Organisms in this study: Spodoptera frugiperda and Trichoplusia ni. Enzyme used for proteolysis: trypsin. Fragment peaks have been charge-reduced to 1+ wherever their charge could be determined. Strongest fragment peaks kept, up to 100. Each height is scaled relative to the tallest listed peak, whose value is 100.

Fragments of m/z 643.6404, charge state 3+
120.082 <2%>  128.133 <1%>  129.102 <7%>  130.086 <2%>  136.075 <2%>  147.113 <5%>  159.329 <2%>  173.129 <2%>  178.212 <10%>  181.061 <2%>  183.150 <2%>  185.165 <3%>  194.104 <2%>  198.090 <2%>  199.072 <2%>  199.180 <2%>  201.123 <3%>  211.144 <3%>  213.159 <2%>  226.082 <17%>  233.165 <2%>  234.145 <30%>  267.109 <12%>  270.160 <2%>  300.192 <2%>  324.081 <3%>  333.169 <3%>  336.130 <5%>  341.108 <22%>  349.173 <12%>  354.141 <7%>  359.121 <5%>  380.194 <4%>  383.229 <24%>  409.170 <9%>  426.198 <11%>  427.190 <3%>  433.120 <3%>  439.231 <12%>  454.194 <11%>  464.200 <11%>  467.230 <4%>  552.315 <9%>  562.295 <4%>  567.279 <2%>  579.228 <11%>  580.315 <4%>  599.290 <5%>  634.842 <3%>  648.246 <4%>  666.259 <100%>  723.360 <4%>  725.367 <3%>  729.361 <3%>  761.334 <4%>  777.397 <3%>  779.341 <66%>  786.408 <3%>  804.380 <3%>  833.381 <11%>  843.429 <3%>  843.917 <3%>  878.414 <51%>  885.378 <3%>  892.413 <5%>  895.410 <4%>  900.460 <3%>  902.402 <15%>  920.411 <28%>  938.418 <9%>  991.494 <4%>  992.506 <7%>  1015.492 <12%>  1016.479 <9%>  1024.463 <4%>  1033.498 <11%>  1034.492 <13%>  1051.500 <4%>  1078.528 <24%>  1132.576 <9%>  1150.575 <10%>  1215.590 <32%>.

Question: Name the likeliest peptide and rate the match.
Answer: ENDLIEHSIVISDDDSK
Posterior probability: 99%

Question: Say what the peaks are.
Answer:
129.102 → y(1)-H2O
130.086 → y(1)-NH3
147.113 → y(1)
173.129 → SI-CO internal
185.165 → IV-CO internal
201.123 → SI internal
213.159 → IV internal
226.082 → b(2)-H2O
234.145 → y(2)
267.109 → EH internal
300.192 → SIV internal
336.130 → EHS-H2O internal
341.108 → b(3)-H2O
349.173 → y(3)
354.141 → EHS internal
359.121 → b(3)
380.194 → IEH internal
426.198 → b(7)(2+)
433.120 → SDDD internal
454.194 → b(4)-H2O
464.200 → y(4)
567.279 → b(5)-H2O
579.228 → y(5)
599.290 → y(11)-H2O(2+)
648.246 → y(6)-H2O
666.259 → y(6)
729.361 → y(13)(2+)
761.334 → y(7)-H2O
777.397 → y(14)-NH3(2+)
779.341 → y(7)
833.381 → b(7)-H2O
878.414 → y(8)
920.411 → b(8)-H2O
938.418 → b(8)
991.494 → y(9)
1033.498 → b(9)-H2O
1034.492 → b(9)-NH3
1051.500 → b(9)
1078.528 → y(10)
1132.576 → b(10)-H2O
1150.575 → b(10)
1215.590 → y(11)

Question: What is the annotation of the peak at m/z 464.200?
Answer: Peak at m/z 464.200, assigned y(4): the last 4 residues (DDSK), charge 1+.